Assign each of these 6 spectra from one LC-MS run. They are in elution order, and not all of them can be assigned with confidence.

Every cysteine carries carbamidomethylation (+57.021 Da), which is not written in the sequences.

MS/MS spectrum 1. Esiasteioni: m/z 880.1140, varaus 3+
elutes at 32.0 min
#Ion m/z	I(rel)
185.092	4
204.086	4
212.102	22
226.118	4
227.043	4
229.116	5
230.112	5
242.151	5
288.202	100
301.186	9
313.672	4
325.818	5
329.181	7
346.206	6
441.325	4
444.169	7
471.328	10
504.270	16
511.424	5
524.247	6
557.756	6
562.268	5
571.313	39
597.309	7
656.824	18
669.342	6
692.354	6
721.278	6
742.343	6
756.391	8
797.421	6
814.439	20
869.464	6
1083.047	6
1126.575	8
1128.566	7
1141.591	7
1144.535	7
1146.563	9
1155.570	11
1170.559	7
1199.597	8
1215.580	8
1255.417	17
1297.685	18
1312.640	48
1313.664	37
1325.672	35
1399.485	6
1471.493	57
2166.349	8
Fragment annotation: 212.102 [b3-H2O]; 230.112 [b3]; 301.186 [a4]; 329.181 [b4]; 346.206 [y3]; 444.169 [internal PSGSD]; 571.313 [y5]; 656.824 [y13++]; 692.354 [y14++]; 756.391 [y7]; 797.421 [b8-NH3]; 814.439 [b8]; 869.464 [y8]; 1126.575 [b11]; 1128.566 [y11]; 1146.563 [b23++]; 1215.580 [y12]; 1297.685 [a13]; 1312.640 [y13]; 1325.672 [b13]
Peptide matches:
1. ASAVESLRPSQQAPSGSDLANPQAQK with an M+1 precursor	0.90
PTMs: none; Cleavages seen: 12 of 25; Organism: Homo sapiens

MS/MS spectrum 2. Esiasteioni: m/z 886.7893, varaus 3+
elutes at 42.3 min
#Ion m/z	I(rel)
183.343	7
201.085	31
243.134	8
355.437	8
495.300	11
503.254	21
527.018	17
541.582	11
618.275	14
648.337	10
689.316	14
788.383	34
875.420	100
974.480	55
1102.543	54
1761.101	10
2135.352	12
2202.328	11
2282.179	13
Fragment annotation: 201.085 [b2]; 243.134 [internal EI]; 503.254 [y4]; 618.275 [y5]; 689.316 [y6]; 788.383 [y7]; 875.420 [y8]; 974.480 [y9]; 1102.543 [y10]
Peptide matches:
1. AEIENIKKQCQTLQVSVADAEQR	0.90
PTMs: only the fixed ones; Cleavages seen: 8 of 22; Organism: Homo sapiens

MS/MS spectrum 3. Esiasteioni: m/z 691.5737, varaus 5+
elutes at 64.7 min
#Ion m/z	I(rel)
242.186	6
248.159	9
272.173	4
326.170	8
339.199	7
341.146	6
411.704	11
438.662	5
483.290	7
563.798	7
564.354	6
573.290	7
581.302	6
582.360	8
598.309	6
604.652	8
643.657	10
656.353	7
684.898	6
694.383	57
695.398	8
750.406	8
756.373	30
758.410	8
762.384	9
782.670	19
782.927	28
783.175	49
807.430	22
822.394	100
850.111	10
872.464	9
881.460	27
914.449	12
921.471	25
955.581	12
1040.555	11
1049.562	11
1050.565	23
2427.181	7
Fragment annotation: 242.186 [internal IK]; 248.159 [y2]; 326.170 [b3]; 341.146 [internal PDQ]; 411.704 [y7++]; 483.290 [internal PGSIK]; 582.360 [internal PGSIKV]; 694.383 [y13++]; 782.927 [b15++]; 807.430 [y15++]; 822.394 [y7]; 872.464 [y16-NH3++]; 921.471 [y8]; 1049.562 [y9]; 1050.565 [y9 iso1]
Peptide matches:
1. VPEPGSIKVPDQGFIKFPEPGAIKVPEQGYTK with an M+1 precursor	0.85
2. anything else	0.15
PTMs: none; Cleavages seen: 8 of 31; Organism: Homo sapiens

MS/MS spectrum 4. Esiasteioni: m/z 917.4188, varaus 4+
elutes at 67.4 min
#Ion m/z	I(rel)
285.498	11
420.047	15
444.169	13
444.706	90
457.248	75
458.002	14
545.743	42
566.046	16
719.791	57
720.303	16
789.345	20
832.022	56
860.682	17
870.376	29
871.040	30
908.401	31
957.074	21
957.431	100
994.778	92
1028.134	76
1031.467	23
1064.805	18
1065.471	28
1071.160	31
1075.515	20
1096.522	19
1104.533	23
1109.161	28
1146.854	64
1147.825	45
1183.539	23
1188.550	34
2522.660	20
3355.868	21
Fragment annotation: 444.706 [y7++]; 457.248 [y4]; 545.743 [y9++]; 789.345 [y20+++]; 832.022 [y21+++]; 870.376 [y22+++]; 957.074 [y24+++]; 994.778 [y25+++]; 1183.539 [y20++]
Peptide matches:
1. NLN(+0.98)DQVLFIDQGNRPLFEDMTDSDCRDNAPR	0.30
2. NLNDQ(+0.98)VLFIDQGNRPLFEDMTDSDCRDNAPR	0.20
3. NLNDQVLFIDQ(+0.98)GNRPLFEDMTDSDCRDNAPR	0.20
4. N(+0.98)LNDQVLFIDQGNRPLFEDMTDSDCRDNAPR	0.10
5. anything else	0.20

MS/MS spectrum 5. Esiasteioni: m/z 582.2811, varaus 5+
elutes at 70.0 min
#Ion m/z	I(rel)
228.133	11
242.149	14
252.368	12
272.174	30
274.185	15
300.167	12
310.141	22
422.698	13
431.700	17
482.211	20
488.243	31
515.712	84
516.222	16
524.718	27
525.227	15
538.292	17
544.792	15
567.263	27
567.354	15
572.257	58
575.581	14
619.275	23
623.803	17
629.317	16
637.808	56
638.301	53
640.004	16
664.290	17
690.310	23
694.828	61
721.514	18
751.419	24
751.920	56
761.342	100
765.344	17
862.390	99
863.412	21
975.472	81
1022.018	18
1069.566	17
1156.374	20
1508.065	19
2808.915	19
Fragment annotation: 228.133 [b2]; 272.174 [internal WI-CO]; 300.167 [internal WI]; 310.141 [y4++]; 422.698 [y7-H2O++]; 431.700 [y7++]; 482.211 [y3]; 488.243 [y8++]; 515.712 [b10-H2O++]; 524.718 [b10++]; 544.792 [y9++]; 572.257 [b11-H2O++]; 619.275 [y4]; 629.317 [y10-NH3++]; 637.808 [b12++]; 690.310 [y5]; 694.828 [b13++]; 761.342 [y6]; 862.390 [y7]; 975.472 [y8]; 1022.018 [y18-H2O++]
Peptide matches:
1. LNNAHHCGGSLINNMWILTAAHCFR	0.90
PTMs: only the fixed ones; Cleavages seen: 11 of 24; Organism: Homo sapiens

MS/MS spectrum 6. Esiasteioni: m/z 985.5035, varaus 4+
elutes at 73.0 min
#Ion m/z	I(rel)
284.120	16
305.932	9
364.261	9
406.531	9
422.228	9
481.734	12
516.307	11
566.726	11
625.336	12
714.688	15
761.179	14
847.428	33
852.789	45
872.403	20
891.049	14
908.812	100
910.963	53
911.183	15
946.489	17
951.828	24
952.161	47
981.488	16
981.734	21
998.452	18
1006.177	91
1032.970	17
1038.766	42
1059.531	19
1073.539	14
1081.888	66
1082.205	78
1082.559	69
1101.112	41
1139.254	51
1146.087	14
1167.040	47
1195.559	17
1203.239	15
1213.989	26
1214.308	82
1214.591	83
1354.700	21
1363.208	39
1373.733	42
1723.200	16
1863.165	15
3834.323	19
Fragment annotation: 952.161 [y25+++]; 1082.205 [y28+++]; 1082.559 [b30+++]; 1214.308 [y32+++]; 1214.591 [b11]; 1354.700 [y24-NH3++]; 1363.208 [y24++]
Peptide matches:
1. SPNPEGINIYEPAPPTGPTQRPLETLGN(+0.98)FRGWYIR	0.30
2. SPNPEGINIYEPAPPTGPTQ(+0.98)RPLETLGNFRGWYIR	0.25
3. anything else	0.45

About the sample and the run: Sampled organism(s): Homo sapiens. Urine samples processed on a 96-well MStern blot plate were analysed by proteomics to discover urinary biomarkers of ovarian cyst. Urine proteins processed on an MStern blot membrane plate, digested, analysed by LC-MS/MS on a Q Exactive with a 75 min gradient in DDA mode, 4 ul injection. Conditions of this sample: material: urine; method: MStern blot, Q Exactive, 75 min gradient, DDA. Protein digestion was performed with trypsin. Fragmentation technique: HCD.